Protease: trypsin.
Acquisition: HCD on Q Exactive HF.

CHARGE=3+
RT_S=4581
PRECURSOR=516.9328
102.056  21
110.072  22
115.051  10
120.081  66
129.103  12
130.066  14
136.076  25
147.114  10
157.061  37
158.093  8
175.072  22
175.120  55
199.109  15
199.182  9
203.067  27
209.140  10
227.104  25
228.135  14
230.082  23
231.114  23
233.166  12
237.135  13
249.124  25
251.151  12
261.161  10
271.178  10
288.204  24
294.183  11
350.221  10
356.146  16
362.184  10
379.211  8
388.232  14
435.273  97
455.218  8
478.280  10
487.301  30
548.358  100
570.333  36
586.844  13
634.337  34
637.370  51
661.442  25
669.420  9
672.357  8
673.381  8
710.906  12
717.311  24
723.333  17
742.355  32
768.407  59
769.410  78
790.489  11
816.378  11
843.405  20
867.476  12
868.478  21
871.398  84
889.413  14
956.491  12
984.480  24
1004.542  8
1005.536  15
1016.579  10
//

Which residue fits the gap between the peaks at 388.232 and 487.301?
Between the peaks lies a gap of 99.069, matching valine (V), for which the residue mass is 99.068.

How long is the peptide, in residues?
Residue count: 13.

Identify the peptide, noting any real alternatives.
FPEVEDVVM[Oxidation]VNVR
Estimated confidence: confident
Runners-up: -

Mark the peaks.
{"y1": 175.120, "y3": 388.232, "y4": 487.301, "y5": 634.337, "b6": 717.311, "b7": 816.378, "y1-NH3": 158.093, "E immonium": 102.056, "F immonium": 120.081}
Probably mixed in: EFTRPEEIIFLR (3+), giving y2 288.204, y3 435.273, y4 548.358, y5 661.442, y6 790.489, b7 889.413, y8 1016.579